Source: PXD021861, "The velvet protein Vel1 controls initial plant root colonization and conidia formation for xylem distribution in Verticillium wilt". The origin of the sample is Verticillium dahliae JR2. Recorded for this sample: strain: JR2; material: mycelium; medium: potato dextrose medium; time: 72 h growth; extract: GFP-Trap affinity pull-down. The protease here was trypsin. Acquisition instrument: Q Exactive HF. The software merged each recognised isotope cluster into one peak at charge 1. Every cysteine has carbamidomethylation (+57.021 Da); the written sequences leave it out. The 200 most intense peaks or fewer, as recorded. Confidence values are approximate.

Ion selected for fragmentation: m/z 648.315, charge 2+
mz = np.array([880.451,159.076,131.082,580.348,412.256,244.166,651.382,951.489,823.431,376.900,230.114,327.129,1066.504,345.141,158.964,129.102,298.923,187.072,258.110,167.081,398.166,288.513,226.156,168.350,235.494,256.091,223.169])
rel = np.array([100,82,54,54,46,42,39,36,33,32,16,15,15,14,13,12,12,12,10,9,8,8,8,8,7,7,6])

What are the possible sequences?
  SAADAGGDAPAPAPK 99%

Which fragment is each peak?
- y2, 244.166
- y4, 412.256
- y6, 580.348
- y7, 651.382
- y9, 823.431
- y10, 880.451
- y11, 951.489
- b2, 159.076
- b3, 230.114
- b4, 345.141
- y1-H2O, 129.102
- y2-H2O, 226.156
- b4-H2O, 327.129
- b5-H2O, 398.166
- a2, 131.082
- internal AD, 187.072
- internal AAD, 258.110